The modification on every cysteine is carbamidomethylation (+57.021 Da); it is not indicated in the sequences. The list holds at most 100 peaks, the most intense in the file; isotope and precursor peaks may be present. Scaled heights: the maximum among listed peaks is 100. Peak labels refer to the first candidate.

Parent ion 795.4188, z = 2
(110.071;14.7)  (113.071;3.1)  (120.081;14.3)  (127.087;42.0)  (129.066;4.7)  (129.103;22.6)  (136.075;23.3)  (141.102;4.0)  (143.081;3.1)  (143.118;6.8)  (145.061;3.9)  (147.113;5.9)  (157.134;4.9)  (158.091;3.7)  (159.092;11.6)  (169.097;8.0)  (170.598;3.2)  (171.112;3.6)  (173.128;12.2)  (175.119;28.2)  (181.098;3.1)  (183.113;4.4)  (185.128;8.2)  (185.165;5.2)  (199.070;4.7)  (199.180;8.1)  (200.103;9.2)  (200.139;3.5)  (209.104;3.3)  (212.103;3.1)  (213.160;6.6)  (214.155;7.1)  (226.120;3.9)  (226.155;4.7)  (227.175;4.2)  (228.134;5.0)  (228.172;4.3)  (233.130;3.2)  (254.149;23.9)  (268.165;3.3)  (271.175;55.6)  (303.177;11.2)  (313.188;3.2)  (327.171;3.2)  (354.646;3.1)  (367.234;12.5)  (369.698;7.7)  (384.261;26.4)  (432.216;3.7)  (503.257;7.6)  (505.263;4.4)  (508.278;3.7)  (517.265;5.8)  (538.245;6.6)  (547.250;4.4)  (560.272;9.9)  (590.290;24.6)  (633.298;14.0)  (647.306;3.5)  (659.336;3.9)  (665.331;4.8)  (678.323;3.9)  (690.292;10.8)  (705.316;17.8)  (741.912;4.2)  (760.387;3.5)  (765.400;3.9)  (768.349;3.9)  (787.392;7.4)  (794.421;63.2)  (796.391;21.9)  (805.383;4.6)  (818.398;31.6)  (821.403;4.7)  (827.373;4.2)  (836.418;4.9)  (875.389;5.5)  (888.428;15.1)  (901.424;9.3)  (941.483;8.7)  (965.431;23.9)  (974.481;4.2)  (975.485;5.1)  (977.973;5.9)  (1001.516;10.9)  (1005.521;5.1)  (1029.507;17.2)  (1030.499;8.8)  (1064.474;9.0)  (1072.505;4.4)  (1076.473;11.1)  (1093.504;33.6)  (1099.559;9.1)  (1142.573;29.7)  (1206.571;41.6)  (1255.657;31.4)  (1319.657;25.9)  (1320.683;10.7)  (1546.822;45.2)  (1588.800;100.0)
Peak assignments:
- y1-NH3, 158.091
- y1, 175.119
- b2-NH3, 254.149
- b2, 271.175
- y2, 303.177
- b3-NH3, 367.234
- b3, 384.261
- y3, 432.216
- y4, 503.257
- y9-H2O++, 538.245
- y9++, 547.250
- y5, 590.290
- y6, 705.316
- y7, 818.398
- y8, 965.431
- y9-NH3, 1076.473
- y9, 1093.504
- y10-CH4SO, 1142.573
- y10, 1206.571
- y11-CH4SO, 1255.657
- y11, 1319.657
Sequence: VK[+43.0058]ILQM[+15.9949]LDSAEQR
Reliability: very likely
Mods: carbamylation on K2 and oxidation on M6 | Molecular formula: C66H116N20O23S | Calculated mass: 1588.8243 Da | Precursor error: -0.8 ppm | Neutral mass: 1588.823 Da | Order not fixed by the main ion series: V1-K2

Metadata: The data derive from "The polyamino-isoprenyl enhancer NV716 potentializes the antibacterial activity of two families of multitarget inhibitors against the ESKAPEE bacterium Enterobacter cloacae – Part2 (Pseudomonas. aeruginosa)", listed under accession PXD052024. Source species: Pseudomonas aeruginosa BWHPSA046. Sample details: strain: PAO1; material: total cell lysate; extract: streptavidin enrichment of desthiobiotin-clicked proteins. The digesting enzyme was trypsin. Instrument: Q Exactive Plus. Charge deconvolution was applied to those fragments whose charge was readable.